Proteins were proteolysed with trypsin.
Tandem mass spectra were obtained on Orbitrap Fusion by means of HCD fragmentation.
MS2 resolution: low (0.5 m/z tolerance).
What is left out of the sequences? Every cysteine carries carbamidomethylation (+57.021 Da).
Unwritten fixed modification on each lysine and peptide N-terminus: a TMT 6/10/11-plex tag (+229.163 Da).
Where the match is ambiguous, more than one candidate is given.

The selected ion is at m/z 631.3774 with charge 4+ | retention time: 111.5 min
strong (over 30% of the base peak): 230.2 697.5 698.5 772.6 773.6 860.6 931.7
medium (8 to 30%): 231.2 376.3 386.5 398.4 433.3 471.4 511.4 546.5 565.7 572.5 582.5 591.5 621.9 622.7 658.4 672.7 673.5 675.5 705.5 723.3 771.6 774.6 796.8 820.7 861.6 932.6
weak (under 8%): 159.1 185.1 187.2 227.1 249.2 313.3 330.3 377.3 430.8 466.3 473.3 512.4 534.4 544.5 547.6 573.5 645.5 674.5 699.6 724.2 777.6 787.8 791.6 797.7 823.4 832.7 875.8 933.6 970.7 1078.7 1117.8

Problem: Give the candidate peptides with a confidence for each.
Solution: PAIADYAFTTLKPELGK (0.99)

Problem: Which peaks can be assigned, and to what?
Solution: 697.5: b5 or b11++; 772.6: y5; 931.7: b7; 860.6: b6; 773.6: y5 isotope; 723.3: y9++; 565.7: y6++; 932.6: b7 isotope; 376.3: y1; 546.5: y3; 796.8: y10++; 433.3: y2; 861.6: b6 isotope; 672.7: y8++; 511.4: b3; 398.4: b2; 658.4: y4-NH3; 582.5: b4; 675.5: y4; 1078.7: b8; 512.4: b3 isotope; 547.6: y3 isotope; 377.3: y1 isotope